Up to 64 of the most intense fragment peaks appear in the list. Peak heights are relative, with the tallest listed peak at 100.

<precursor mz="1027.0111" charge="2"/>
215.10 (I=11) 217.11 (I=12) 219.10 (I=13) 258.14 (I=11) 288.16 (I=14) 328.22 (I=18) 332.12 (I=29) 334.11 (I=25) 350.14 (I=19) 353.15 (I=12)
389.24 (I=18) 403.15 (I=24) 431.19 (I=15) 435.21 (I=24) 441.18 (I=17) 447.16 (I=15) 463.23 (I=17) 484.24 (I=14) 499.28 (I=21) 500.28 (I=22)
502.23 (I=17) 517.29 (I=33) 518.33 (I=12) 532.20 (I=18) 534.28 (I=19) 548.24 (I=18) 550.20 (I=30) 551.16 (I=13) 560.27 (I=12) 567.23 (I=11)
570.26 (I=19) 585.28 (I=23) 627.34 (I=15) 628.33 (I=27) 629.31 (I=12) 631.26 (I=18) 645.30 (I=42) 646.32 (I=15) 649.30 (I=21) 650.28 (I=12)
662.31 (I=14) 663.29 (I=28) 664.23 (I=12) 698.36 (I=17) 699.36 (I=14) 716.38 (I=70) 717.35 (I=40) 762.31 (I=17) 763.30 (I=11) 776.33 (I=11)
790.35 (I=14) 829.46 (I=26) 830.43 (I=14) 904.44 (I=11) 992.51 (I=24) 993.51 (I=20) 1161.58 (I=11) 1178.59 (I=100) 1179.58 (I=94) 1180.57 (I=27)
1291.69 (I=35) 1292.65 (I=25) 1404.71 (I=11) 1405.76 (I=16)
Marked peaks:
- 389.24: y_3
- 517.29: y_4
- 645.30: y_5
- 716.38: y_6
- 829.46: y_7
- 992.51: y_8
- 1178.59: y_10
- 1291.69: y_11
- 1404.71: y_12
- 215.10: b_2
- 431.19: b_4
- 502.23: b_5
- 649.30: b_6
- 762.31: b_7
- 258.14: y_2-H2O
- 499.28: y_4-H2O
- 500.28: y_4-NH3
- 627.34: y_5-H2O
- 628.33: y_5-NH3
- 698.36: y_6-H2O
- 1161.58: y_10-NH3
- 484.24: b_5-H2O
- 631.26: b_6-H2O
- 288.16: a_3
- 403.15: a_4
- 904.44: a_9
- 518.33: y_4 isotope
- 629.31: y_5-NH3 isotope
- 646.32: y_5 isotope
- 717.35: y_6 isotope
- 763.30: b_7 isotope
- 830.43: y_7 isotope
- 1179.58: y_10 isotope
- 1292.65: y_11 isotope
Plausible peptides: {"VDTDAM(ox)LIGEYIAQQLEK": "near certain, 99%"}
Modifications: oxidation on M6; Chemical formula: C89H145N21O32S; Precursor error: -0.4 ppm; Matched intensity: 62%; Bond coverage: 12 of 17; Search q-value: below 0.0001; Organism: Trichodesmium erythraeum

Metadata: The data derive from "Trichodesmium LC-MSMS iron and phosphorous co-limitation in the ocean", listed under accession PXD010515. Taxonomy: Trichodesmium erythraeum IMS101. Conditions of this sample: strain: IMS101. Digest: trypsin. Source instrument: Orbitrap Fusion. Low-resolution MS/MS; allow 0.5 m/z on fragment masses.